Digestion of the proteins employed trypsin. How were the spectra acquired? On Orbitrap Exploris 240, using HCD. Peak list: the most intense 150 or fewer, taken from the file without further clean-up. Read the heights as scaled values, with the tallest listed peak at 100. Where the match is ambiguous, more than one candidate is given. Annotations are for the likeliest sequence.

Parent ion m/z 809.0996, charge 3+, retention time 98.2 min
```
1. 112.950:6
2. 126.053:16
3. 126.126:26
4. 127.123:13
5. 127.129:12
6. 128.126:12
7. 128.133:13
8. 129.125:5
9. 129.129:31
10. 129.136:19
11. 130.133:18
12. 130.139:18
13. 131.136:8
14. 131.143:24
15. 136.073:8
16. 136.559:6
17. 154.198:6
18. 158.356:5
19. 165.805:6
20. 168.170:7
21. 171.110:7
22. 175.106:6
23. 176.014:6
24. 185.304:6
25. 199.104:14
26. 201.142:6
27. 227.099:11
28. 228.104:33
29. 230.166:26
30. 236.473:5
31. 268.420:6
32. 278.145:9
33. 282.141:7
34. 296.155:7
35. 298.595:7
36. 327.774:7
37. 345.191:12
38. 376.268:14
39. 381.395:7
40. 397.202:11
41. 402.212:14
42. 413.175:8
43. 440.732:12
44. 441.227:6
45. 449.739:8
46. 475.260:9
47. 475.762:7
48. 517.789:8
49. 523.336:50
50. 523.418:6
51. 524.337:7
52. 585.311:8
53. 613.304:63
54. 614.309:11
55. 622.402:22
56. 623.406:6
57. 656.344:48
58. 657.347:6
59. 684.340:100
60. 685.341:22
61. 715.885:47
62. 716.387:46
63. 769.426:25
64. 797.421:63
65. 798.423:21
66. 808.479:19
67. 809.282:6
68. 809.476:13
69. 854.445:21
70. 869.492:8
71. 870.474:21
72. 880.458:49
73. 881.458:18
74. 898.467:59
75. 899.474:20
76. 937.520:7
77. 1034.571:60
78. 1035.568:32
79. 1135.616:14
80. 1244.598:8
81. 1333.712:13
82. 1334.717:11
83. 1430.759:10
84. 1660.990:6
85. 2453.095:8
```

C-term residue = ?
Phenylalanine, F.

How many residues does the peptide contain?
Peptide length = 18 residues.

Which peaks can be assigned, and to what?
- b5, 684.340
- b4, 613.304
- b6, 797.421
- y6, 1034.571
- b7, 898.467
- y2, 523.336
- b7-H2O, 880.458
- a5, 656.344
- y10^2+, 715.885
- y10^2+ isotope, 716.387
- y6 isotope, 1035.568
- reporter, 129.129
- intact tag, 230.166
- reporter, 126.126
- a6, 769.426
- reporter, 131.143
- b5 isotope, 685.341
- y3, 622.402
- a7, 870.474
- b6 isotope, 798.423
- b7 isotope, 899.474
- reporter, 129.136
- b7-H2O isotope, 881.458
- reporter, 130.139
- reporter, 130.133
- internal TP, 199.104
- b2, 402.212
- y7, 1135.616
- reporter, 128.133
- y9, 1333.712
- reporter, 127.123
- reporter, 128.126
- b1, 345.191
- reporter, 127.129
- internal PPTT, 397.202
- internal PE, 227.099
- b4 isotope, 614.309
- y9 isotope, 1334.717
- y10, 1430.759
- internal TPP-H2O, 278.145
- internal PEWVK[TMT6plex], 869.492
- y6^2+, 517.789
- internal PEW, 413.175
- a4, 585.311
- reporter, 131.136
- y2 isotope, 524.337
- internal TPP, 296.155
- internal TP-CO, 171.110
- y5, 937.520
- a5 isotope, 657.347
- y3 isotope, 623.406
- reporter, 129.125

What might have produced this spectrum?
1. [TMT6plex]-DGPNALTPPPTTPEWVK[TMT6plex]F (99%)

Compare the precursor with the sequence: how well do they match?
Since the calculated m/z is 809.1104, the error works out to -13.4 ppm.

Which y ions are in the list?
y2, y3, y5, y6, y7, y9 and y10.